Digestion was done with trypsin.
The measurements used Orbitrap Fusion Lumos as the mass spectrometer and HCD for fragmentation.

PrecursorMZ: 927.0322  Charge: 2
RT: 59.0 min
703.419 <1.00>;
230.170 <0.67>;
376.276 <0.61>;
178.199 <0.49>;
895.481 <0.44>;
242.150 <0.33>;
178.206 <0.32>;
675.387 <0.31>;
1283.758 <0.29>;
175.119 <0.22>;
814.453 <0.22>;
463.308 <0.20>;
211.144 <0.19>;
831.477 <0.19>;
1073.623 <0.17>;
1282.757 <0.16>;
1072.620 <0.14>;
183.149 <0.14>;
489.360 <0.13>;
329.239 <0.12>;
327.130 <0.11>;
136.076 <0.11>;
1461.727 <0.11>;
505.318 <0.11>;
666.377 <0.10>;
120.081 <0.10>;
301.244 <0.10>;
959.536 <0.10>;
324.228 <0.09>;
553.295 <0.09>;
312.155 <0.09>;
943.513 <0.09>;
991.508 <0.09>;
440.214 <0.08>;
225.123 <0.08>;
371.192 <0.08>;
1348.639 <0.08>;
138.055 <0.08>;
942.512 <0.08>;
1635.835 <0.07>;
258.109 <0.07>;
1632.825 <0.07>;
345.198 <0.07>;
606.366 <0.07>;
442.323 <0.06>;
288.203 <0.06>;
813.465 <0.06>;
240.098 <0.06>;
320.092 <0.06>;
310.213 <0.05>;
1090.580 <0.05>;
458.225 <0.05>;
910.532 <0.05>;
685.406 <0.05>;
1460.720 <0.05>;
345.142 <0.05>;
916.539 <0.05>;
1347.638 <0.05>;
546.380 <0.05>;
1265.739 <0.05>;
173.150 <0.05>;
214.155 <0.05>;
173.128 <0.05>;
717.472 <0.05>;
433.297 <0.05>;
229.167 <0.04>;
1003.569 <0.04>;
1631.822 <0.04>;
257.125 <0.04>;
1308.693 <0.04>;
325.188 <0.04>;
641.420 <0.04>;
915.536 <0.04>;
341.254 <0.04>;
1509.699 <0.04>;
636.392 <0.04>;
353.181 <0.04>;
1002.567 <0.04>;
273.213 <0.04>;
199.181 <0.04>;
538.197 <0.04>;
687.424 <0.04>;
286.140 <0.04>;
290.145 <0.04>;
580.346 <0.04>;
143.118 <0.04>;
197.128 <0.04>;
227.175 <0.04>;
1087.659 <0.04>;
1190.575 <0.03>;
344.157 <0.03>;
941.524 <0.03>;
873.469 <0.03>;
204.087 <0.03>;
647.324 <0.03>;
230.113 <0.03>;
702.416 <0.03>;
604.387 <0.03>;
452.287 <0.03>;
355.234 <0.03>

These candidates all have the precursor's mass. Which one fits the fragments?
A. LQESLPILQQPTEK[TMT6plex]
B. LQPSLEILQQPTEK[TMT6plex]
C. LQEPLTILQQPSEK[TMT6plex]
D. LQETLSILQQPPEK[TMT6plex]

Pick A, LQESLPILQQPTEK[TMT6plex]. Matched b and y ions per candidate: 11 for A, 8 for B, 4 for C and 4 for D.

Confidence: 99%
Explained peaks:
376.276,y1
505.318,y2
606.366,y3
703.419,y4
831.477,y5
959.536,y6
1072.620,y7
1282.757,y9
242.150,b2
371.192,b3
458.225,b4
685.406,y4-18
813.465,y5-18
814.453,y5-17
941.524,y6-18
942.512,y6-17
1265.739,y9-17
225.123,b2-17
353.181,b3-18
440.214,b4-18
553.295,b5-18
214.155,a2
324.228,internal LPI
327.130,internal QES-18
345.142,internal QES
355.234,internal ILQ
452.287,internal PILQ
580.346,internal PILQQ
230.170,tag ion
943.513,y6-17 M+1
1073.623,y7 M+1